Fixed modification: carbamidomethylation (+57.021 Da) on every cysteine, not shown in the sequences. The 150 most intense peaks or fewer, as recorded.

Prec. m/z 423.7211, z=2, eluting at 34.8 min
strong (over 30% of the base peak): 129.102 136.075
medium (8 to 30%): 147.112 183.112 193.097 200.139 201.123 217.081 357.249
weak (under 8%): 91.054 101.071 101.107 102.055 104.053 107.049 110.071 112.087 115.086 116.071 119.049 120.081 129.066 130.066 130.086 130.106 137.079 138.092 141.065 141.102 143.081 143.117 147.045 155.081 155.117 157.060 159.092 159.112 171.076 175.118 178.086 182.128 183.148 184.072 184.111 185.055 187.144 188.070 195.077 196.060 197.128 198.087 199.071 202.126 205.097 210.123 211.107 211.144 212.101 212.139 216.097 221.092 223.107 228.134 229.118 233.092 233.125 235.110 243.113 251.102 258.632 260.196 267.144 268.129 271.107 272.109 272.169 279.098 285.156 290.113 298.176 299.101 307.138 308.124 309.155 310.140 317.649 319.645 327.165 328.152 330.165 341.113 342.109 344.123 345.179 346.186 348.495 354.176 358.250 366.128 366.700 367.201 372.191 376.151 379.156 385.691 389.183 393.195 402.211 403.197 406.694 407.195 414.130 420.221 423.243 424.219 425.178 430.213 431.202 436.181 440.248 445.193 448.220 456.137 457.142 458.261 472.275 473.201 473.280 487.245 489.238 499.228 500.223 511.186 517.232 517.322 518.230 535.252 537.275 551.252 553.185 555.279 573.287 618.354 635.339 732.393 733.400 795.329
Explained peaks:
y1 +K: 147.112
y2 +I: 260.196
y3 +P: 357.249
y4 +D: 472.275
y5 +Y: 635.339
y6 +P: 732.393
y6 2+: 366.700
b2 +NP: 212.101
y1-H2O: 129.102
y1-NH3: 130.086
b2-NH3: 195.077
int PYD: 376.151
int PYDP: 473.201
immonium K: 101.107
immonium Y: 136.075
y1-H2O 13C: 130.106
immonium Y 13C: 137.079
y3 13C: 358.250
y6 2+ 13C: 367.201
y4 13C: 473.280
y6 13C: 733.400
Suggested sequence: NPYDPIK
Estimated probability: 99%
Chemical formula: C39H59N9O12
Calculated monoisotopic mass: 845.4283 Da
Precursor mass error: -0.8 ppm
Explained intensity: 41%
Bond coverage: 6 of 6
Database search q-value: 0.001
Source protein: Extra-cytoplasmic Solute Receptor (bug, Q1LP56)
Protein positions: 140-146
Residues whose order the peaks leave open: none

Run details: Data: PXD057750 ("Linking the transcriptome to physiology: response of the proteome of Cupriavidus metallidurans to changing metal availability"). Biological source: Cupriavidus metallidurans CH34. Sample conditions: medium: Tris-buffered mineral salt medium with sodium gluconate. Cleaved with trypsin. For these measurements the instrument was Orbitrap Exploris 480 and fragmentation was done by HCD.